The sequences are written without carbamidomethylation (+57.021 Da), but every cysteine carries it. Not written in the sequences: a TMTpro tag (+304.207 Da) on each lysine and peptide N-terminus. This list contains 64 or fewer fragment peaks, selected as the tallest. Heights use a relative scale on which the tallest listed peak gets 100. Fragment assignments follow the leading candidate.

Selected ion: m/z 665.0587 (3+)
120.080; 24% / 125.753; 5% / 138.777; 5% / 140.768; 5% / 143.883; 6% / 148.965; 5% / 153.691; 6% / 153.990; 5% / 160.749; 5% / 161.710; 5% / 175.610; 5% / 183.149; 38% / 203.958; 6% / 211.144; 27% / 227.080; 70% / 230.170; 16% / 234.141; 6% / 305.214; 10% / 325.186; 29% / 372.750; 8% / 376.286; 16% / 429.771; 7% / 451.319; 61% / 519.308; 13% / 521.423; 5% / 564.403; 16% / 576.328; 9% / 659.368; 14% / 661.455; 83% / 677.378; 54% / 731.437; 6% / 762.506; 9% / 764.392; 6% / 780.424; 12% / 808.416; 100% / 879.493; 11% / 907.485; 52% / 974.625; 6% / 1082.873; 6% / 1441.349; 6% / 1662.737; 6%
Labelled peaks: 451.319 is y(1) +K | 564.403 is y(2) +L | 661.455 is y(3) +P | 762.506 is y(4) +T | 519.308 is b(2) +VD | 576.328 is b(3) +G | 677.378 is b(4) +T | 808.416 is b(5) +M | 907.485 is b(6) +V | 372.750 is y(4)-H2O 2+ | 429.771 is y(5)-H2O 2+ | 659.368 is b(4)-H2O | 376.286 is a(1) | 780.424 is a(5) | 879.493 is a(6) | 183.149 is int(PL-CO) | 211.144 is int(PL) | 325.186 is int(PLN) | 305.214 is whole tag
Proposed sequence: VDGTMVPLNTPLK, probability 99%
Modified residues: only the fixed ones | Elemental formula: C77[13C]14H155N17[15N]4O25S | Theoretical neutral mass: 1992.1575 Da | Precursor mass error: -1.6 ppm | Intensity explained: 73% | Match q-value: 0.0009 | Residues whose order the peaks leave open: V1-D2, P7-N9

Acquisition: Protein digestion was performed with trypsin. The experiment used Orbitrap Exploris 480 as its mass spectrometer. The software merged each recognised isotope cluster into one peak at charge 1.